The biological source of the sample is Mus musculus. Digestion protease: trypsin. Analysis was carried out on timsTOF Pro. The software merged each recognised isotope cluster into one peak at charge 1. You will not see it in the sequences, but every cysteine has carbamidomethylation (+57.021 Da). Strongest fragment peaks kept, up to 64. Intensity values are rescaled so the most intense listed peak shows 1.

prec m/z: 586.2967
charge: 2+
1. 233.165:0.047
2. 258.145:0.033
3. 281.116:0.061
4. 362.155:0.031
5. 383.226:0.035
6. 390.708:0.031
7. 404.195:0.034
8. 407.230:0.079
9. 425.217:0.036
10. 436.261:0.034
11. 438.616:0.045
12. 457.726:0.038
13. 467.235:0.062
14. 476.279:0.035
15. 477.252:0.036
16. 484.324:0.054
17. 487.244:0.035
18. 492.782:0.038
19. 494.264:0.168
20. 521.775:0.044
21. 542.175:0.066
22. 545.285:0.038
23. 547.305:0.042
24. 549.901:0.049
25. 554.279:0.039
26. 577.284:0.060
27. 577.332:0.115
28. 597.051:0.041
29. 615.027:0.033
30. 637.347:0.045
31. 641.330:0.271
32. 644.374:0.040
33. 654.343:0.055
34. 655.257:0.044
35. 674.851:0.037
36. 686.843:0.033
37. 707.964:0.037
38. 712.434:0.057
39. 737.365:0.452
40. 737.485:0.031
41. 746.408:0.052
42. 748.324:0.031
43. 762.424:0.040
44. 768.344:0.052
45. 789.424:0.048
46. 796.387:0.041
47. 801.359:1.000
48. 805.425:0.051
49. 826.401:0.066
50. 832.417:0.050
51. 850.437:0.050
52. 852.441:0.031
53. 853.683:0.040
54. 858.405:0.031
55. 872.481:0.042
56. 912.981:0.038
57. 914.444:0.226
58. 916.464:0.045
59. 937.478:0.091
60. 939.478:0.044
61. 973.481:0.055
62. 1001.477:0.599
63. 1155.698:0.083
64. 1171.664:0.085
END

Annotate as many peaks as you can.
258.145: b3
407.230: y3
457.726: y7++
494.264: y4
542.175: internal-CFSM(+15.99)
577.284: parent-H2O++
577.332: y5-CH4SO
641.330: y5
737.365: y6-CH4SO
801.359: y6
914.444: y7
937.478: y8-CH4SO
1001.477: y8

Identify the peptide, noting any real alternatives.
GISICFSM(+15.99)LK
Estimated probability: 99%

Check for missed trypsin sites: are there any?
None present.

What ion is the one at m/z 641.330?
It is y5 at m/z 641.330: the last 5 residues (FSMLK), charge 1+.

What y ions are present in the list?
y3, y4, y5, y6, y7 and y8.